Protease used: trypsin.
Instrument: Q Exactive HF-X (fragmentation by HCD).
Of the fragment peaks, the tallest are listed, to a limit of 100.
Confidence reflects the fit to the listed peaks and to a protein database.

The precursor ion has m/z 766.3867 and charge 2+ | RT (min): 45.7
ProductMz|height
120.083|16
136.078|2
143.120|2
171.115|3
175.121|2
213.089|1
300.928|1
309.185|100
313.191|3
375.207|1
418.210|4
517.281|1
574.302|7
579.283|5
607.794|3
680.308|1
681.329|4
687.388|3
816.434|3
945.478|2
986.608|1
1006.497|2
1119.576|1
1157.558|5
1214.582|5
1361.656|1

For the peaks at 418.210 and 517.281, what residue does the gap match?
Observed difference: 99.071. Matching residue: valine (V). Residue mass: 99.068.

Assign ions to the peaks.
175.121 y1, 418.210 y4, 517.281 y5, 574.302 y6, 687.388 y7, 816.434 y8, 945.478 y9, 1157.558 y11, 579.283 y11 2+, 1214.582 y12, 607.794 y12 2+, 1361.656 y13, 681.329 y13 2+, 171.115 b2, 375.207 b4, 143.120 a2, 120.083 imm F

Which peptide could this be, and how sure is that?
VAFGPDEEIGVGADR
Chance of being right: 99%

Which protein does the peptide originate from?
Peptidase T (pepT, A0A2R8A0R2, Carnobacterium divergens), residues 170 to 184.